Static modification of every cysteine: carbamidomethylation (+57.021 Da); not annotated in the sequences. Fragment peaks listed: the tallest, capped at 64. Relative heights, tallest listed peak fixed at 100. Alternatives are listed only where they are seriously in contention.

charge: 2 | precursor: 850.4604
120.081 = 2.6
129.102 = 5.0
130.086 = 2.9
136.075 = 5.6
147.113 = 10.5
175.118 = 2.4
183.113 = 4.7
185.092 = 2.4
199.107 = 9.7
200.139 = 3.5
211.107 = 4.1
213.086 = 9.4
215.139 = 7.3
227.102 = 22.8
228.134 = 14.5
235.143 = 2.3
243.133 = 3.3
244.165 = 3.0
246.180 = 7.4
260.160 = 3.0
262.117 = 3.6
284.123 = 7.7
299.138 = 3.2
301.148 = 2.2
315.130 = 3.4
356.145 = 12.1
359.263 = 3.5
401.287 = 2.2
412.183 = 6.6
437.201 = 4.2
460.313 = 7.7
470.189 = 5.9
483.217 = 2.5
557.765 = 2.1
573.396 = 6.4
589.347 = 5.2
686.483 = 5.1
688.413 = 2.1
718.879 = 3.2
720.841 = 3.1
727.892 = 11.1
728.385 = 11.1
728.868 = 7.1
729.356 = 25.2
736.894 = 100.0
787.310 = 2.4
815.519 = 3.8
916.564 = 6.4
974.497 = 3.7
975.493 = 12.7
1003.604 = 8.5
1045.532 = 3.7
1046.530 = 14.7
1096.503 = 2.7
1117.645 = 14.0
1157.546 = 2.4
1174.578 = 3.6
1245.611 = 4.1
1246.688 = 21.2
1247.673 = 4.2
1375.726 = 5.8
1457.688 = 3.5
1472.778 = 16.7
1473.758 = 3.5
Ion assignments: 147.113 is y1 +K, 246.180 is y2 +V, 359.263 is y3 +L, 460.313 is y4 +T, 573.396 is y5 +L, 686.483 is y6 +I, 815.519 is y7 +E, 916.564 is y8 +T, 1003.604 is y9 +S, 1117.645 is y10 +N, 1246.688 is y11 +E, 1375.726 is y12 +E, 1472.778 is y13 +P, 736.894 is y13 2+, 228.134 is b2 +LN, 129.102 is y1-H2O, 130.086 is y1-NH3, 727.892 is y13-H2O 2+, 728.385 is y13-NH3 2+, 211.107 is b2-NH3, 437.201 is b4-NH3, 200.139 is a2, 199.107 is int PE-CO, 215.139 is int LT, 227.102 is int PE, 243.133 is int EI, 356.145 is int PEE, 470.189 is int NPEE
Match: LNPEENSTEILTLVK (99%)
Calculated monoisotopic mass: 1698.9040 Da
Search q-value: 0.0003
Order taken from the database: L1-N2

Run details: The sample is from Marchantia polymorpha. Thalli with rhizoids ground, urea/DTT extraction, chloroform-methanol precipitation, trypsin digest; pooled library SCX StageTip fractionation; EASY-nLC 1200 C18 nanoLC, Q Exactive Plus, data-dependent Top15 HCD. Conditions of this sample: run type: fraction series; material: thallus with rhizoids; pooled conditions: Tak-1, Tak-2, Mpfer-1, Mpmri-1; extract: strong cation exchange fractionation; fraction: SCX fraction 5. The peptides result from digestion with trypsin. Instrument and fragmentation method: Q Exactive Plus, HCD.